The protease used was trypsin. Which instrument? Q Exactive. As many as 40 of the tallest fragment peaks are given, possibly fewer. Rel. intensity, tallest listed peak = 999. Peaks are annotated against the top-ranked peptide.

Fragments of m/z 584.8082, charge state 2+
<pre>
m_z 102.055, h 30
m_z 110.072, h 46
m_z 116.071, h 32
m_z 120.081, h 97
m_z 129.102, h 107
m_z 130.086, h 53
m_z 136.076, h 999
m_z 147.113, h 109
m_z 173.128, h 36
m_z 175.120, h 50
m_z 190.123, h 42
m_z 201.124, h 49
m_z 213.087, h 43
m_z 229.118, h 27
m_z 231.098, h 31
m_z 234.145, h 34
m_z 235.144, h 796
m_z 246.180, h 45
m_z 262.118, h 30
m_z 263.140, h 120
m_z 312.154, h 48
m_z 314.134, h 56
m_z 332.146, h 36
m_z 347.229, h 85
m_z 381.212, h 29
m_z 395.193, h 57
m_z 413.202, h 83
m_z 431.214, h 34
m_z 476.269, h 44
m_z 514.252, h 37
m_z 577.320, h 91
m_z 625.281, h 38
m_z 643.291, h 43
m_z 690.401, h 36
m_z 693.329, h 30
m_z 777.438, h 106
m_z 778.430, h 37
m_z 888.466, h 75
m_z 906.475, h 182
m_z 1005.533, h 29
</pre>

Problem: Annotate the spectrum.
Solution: 147.113 -> y1; 246.180 -> y2; 347.229 -> y3; 476.269 -> y4; 577.320 -> y5; 690.401 -> y6; 777.438 -> y7; 906.475 -> y8; 1005.533 -> y9; 263.140 -> b2; 129.102 -> y1-H2O; 130.086 -> y1-NH3; 888.466 -> y8-H2O; 235.144 -> a2; 173.128 -> int. SL-CO; 201.124 -> int. SL; 213.087 -> int. TE-H2O; 229.118 -> int. VE; 231.098 -> int. TE; 314.134 -> int. TET-H2O; 332.146 -> int. TET; 431.214 -> int. ESLT; 102.055 -> E immonium; 136.076 -> Y immonium

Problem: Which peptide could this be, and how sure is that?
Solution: YVESLTETVK (confidence 99%)

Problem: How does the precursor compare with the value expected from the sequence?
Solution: Theoretical m/z 584.8084; mass error -0.4 ppm.

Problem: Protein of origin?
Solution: Small ribosomal subunit protein mS46 (rsm28, Q7SG49), residues 359 to 368.

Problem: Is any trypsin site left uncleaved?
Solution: No missed cleavages.

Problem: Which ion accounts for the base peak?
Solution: m/z: 136.076 | Ion: Y immonium | Description: the immonium ion of tyrosine